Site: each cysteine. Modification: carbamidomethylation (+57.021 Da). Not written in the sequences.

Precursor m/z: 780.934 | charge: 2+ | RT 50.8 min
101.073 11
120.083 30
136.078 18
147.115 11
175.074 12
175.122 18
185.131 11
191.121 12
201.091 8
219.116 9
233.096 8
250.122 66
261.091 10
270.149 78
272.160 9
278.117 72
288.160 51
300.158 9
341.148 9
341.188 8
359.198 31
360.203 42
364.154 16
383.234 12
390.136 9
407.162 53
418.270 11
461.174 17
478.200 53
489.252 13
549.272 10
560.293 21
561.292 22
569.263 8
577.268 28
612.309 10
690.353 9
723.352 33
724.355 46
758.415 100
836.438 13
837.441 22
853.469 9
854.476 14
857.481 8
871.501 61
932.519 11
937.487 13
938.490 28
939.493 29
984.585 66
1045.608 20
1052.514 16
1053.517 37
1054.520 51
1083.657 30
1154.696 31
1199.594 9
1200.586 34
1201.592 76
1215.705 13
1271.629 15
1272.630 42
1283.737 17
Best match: NYEAVILPNESALK
Confidence in the match: 90%
Other possibilities: none found
Mods: none
Matched intensity: 45%
Bonds covered: 8 of 13
Residues whose order the peaks leave open: N1-Y2, P8-E10, S11-L13
Annotation:
  136.08 imm. Y
  147.12 y1
  185.13 internal AL
  201.09 internal EA
  250.12 a2
  261.09 b2-17
  278.12 b2
  300.16 internal EAV
  341.15 internal PNE
  364.15 internal YEA
  390.14 b3-17
  407.16 b3
  418.27 y4
  461.17 b4-17
  478.20 b4
  549.27 a5
  577.27 b5
  612.31 internal PNESAL
  690.35 b6
  758.42 y7
  854.48 y8-17
  871.50 y8
  984.59 y9
  1083.66 y10
  1154.70 y11
  1283.74 y12
Another precursor seems to contribute: SSLAFDTLYAEGQR (2+), giving b2 175.07, y1 175.12, b3 288.16, b4 359.20, y3 360.20, y4 489.25, y6 723.35, y7 836.44, y8 937.49, y9 1052.51, y10 1199.59

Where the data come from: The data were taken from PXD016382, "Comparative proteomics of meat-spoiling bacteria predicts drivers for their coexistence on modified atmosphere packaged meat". Peptides were produced with trypsin as the protease. Acquisition details: instrument Q Exactive HF-X, fragmentation HCD.